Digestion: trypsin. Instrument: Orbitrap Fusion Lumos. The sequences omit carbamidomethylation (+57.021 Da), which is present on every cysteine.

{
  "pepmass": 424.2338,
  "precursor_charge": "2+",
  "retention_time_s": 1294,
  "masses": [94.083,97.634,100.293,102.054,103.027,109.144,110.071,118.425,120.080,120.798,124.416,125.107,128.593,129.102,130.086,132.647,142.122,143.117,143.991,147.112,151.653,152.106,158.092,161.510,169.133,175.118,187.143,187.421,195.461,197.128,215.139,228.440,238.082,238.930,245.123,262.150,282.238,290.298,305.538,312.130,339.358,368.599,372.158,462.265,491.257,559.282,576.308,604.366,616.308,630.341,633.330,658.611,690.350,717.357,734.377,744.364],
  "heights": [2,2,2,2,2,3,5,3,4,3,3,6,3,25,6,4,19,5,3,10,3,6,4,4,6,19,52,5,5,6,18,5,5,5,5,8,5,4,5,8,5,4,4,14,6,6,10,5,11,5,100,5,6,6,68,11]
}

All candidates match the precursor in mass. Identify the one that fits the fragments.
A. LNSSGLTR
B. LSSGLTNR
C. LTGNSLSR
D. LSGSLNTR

LTGNSLSR (C). Matched b and y ions per candidate: 2 for A, 2 for B, 7 for C and 2 for D.

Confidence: 0.99
Fragment annotation: 158.09: y1-NH3 | 175.12: y1 | 187.14: a2 | 197.13: b2-H2O | 215.14: b2 | 245.12: y2-NH3 | 262.15: y2 | 462.27: y4 | 559.28: y5-NH3 | 576.31: y5 | 616.31: y6-NH3 | 633.33: y6 | 717.36: y7-NH3 | 734.38: y7